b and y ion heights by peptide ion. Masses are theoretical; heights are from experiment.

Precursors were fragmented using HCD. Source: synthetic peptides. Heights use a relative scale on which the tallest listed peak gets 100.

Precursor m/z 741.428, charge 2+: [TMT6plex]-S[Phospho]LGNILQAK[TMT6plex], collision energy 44
-----
376.276, int 99 = y1
397.169, int 36 = b1
447.313, int 100 = y2
567.274, int 3 = b3
575.371, int 66 = y3
681.317, int 15 = b4
688.456, int 60 = y4
794.401, int 5 = b5
801.540, int 13 = y5
907.485, int 2 = b6
915.582, int 5 = y6
972.604, int 15 = y7
1085.688, int 6 = y8
-----

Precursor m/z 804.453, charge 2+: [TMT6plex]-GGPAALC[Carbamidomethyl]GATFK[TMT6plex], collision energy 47
-----
287.192, int 60 = b1
344.213, int 86 = b2
376.276, int 53 = y1
441.266, int 20 = b3
512.303, int 100 = b4
523.344, int 20 = y2
583.340, int 72 = b5
624.392, int 12 = y3
695.429, int 5 = y4
696.424, int 18 = b6
752.450, int 7 = y5
856.455, int 6 = b7
912.481, int 5 = y6
913.476, int 11 = b8
984.513, int 4 = b9
1025.565, int 2 = y7
-----

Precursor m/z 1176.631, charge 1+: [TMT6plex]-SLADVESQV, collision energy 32
-----
317.202, int 15 = b1
430.286, int 20 = b2
501.323, int 20 = b3
616.350, int 100 = b4
715.419, int 29 = b5
844.461, int 43 = b6
931.493, int 19 = b7
1059.552, int 12 = b8
-----

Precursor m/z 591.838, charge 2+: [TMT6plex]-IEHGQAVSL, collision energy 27
-----
219.134, int 7 = y2
318.202, int 2 = y3
333.692, int 1 = b4^2+
397.722, int 36 = b5^2+
433.240, int 100 = b6^2+
472.297, int 2 = b2
482.774, int 53 = b7^2+
526.290, int 22 = b8^2+
574.320, int 2 = y6
609.356, int 5 = b3
666.377, int 3 = b4
794.436, int 4 = b5
865.473, int 3 = b6
964.541, int 2 = b7
-----